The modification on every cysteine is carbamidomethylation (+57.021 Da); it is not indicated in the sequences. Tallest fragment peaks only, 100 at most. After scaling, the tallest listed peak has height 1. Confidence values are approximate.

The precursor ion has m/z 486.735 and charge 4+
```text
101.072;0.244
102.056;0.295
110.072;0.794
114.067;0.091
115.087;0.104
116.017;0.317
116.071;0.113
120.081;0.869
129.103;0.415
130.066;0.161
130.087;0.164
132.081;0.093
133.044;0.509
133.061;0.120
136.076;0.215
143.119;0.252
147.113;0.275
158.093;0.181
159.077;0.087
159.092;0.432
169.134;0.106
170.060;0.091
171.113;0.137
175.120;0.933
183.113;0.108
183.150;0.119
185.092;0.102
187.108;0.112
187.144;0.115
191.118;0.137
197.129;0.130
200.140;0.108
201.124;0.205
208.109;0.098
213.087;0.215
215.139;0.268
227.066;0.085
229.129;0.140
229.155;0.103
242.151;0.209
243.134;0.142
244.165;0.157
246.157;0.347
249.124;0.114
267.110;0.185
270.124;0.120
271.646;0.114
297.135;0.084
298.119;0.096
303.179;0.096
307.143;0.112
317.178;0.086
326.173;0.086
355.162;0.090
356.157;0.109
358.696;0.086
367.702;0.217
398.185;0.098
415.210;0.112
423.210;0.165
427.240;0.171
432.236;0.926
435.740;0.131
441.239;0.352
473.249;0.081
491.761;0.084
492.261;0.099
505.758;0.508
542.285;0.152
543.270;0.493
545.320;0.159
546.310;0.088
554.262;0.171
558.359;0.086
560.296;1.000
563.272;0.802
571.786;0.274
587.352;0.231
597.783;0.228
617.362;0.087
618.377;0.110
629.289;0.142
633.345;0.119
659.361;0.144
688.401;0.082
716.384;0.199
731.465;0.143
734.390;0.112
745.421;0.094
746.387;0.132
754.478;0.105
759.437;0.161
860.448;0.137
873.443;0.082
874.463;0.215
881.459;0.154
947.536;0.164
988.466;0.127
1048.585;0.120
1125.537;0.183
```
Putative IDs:
* HERPLTFEDCVQWAR: secure, 99%
Modifications: only the fixed ones
Elemental formula: C85H126N26O25S
Monoisotopic mass: 1942.9108 Da
Intensity explained: 56%
Cleavages seen: 12 of 14
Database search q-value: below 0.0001
Neutral mass: 1942.911 Da
Peak identities:
101.072	immonium Q
102.056	immonium E
110.072	immonium H
120.081	immonium F
133.044	immonium C(cam)
158.093	y1-NH3
159.092	immonium W
175.120	y1
187.144	internal LT-CO
197.129	internal LT-H2O
208.109	y3-NH3(2+)
215.139	internal LT
229.129	y2-NH3
246.157	y2
249.124	internal TF
267.110	b2
317.178	b5(2+)
358.696	b6-H2O(2+)
367.702	b6(2+)
415.210	y3-NH3
423.210	b3
432.236	y3
441.239	b7(2+)
505.758	b8(2+)
542.285	y4-H2O
543.270	y4-NH3
554.262	b9-H2O(2+)
560.296	y4
563.272	b9(2+)
633.345	b5
659.361	y5
716.384	b6-H2O
734.390	b6
881.459	b7
1125.537	b9

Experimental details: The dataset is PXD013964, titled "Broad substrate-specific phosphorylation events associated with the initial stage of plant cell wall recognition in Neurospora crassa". Source organism: Neurospora crassa. Recorded for this sample: strain: FGSC 2489; genotype: wild type; medium: Vogel's salts, pre-grown on 2% sucrose; treatment: D-xylose; dose: 2 mM; time: 2 minute. The proteins had been digested by trypsin. The instrument was Q Exactive.